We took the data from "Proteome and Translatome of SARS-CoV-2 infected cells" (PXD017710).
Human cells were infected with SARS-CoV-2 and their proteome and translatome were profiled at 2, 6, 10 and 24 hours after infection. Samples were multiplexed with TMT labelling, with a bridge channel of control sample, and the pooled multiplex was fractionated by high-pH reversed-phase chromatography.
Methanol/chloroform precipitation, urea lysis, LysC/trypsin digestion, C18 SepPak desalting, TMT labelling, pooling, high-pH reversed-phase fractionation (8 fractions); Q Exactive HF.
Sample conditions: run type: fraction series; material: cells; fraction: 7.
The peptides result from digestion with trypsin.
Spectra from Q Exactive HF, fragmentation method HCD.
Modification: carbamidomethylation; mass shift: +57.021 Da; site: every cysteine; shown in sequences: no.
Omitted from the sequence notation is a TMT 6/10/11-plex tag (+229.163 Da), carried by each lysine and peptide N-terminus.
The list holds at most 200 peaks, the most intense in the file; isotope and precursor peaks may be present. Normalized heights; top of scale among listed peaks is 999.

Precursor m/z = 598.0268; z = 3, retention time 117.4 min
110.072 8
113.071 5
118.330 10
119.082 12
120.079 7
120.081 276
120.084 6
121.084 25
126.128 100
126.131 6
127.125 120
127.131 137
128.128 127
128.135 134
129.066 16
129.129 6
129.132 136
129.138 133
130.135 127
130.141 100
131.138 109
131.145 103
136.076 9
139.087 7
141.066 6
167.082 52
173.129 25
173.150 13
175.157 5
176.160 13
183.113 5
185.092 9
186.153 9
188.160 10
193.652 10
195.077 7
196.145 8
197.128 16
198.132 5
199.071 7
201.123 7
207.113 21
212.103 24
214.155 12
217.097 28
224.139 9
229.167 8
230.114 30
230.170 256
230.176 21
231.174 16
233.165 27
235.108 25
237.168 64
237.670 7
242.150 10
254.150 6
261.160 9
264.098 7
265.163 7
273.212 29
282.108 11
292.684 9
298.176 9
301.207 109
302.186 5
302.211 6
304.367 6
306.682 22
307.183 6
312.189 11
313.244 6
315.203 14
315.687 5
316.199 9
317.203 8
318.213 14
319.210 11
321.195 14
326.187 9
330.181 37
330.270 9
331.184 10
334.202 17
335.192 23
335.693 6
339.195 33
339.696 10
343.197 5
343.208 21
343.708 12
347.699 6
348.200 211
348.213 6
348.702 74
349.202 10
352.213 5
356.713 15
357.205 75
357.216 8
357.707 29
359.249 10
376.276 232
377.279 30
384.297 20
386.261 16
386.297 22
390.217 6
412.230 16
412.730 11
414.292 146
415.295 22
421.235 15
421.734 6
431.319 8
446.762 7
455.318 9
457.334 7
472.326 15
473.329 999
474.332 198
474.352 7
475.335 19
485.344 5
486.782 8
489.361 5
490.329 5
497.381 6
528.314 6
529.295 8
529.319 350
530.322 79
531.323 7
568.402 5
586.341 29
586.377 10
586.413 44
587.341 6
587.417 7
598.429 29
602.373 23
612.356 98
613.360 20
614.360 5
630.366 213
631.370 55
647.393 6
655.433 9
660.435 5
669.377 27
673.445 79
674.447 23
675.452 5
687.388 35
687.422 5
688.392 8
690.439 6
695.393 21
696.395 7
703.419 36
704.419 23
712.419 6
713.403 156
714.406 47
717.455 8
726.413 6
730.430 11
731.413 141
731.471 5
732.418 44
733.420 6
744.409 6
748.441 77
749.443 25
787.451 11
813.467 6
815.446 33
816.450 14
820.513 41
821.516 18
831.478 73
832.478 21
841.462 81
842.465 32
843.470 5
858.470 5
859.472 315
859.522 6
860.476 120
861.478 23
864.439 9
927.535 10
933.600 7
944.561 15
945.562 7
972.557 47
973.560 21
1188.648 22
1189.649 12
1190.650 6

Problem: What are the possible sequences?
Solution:
1. AIDTTQLFSLPK - secure, 99%

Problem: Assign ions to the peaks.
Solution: y(2) 473.329; b(3) 529.319; b(6) 859.472; immonium F 120.081; intact tag 230.170; y(1) 376.276; b(4) 630.366; y(2)+i 474.332; b(5)-H2O 713.403; b(2) 414.292; b(5) 731.413; reporter 127.131; reporter 129.132; reporter 128.135; reporter 129.138; reporter 130.135; reporter 128.128; b(6)+i 860.476; reporter 127.125; reporter 131.138; b(1) 301.207; reporter 131.145; reporter 130.141; reporter 126.128; b(4)-H2O 612.356; b(6)-H2O 841.462; b(3)+i 530.322; y(4) 673.445; a(6) 831.478; y(2)^2 237.168; b(4)+i 631.370; b(5)-H2O+i 714.406; b(7) 972.557; b(5)+i 732.418; y(3) 586.413; y(5) 820.513; a(5) 703.419; b(6)-H2O+i 842.465; y(1)+i 377.279; int. TQ 230.114; a(1) 273.212; int. FS-H2O 217.097; int. LF-CO 233.165; int. SL-CO 173.129; immonium F+i 121.084; int. FS 235.108; int. TQ-H2O 212.103; a(5)+i 704.419; y(4)+i 674.447; b(6)+2i 861.478; a(4) 602.373; a(2) 386.297; b(2)+i 415.295; b(9)-H2O 1188.648; b(7)+i 973.560; int. FS-CO 207.113; a(6)+i 832.478; b(4)-H2O+i 613.360; y(2)+2i 475.335; y(5)+i 821.516; intact tag+i 231.174; a(7) 944.561; int. QL-CO 214.155; b(9)-H2O+i 1189.649; int. QL 242.150; y(1)-NH3 359.249; int. SLP 298.176; y(4)-H2O 655.433; int. LF 261.160; y(2)-H2O 455.318; y(2)^2+i 237.670; int. SL 201.123; b(3)+2i 531.323; y(3)+i 587.417; a(7)+i 945.562; y(6) 933.600; reporter 129.129; b(9)-H2O+2i 1190.650; b(5)+2i 733.420; reporter 126.131; b(1)+i 302.211; y(3)-H2O 568.402; b(6)-H2O+2i 843.470; int. TQL 343.197; b(4)-H2O+2i 614.360; int. SL-H2O 183.113; y(4)+2i 675.452

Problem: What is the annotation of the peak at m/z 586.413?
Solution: The ion y(3) gives the peak at m/z 586.413; it corresponds to the last 3 residues (LPK), charge 1+.

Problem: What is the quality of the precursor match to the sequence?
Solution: Expected m/z 598.0255; deviation +2.1 ppm.

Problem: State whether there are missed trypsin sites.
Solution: Missed cleavages: none.

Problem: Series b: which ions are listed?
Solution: b1, b2, b3, b4, b5, b6 and b7.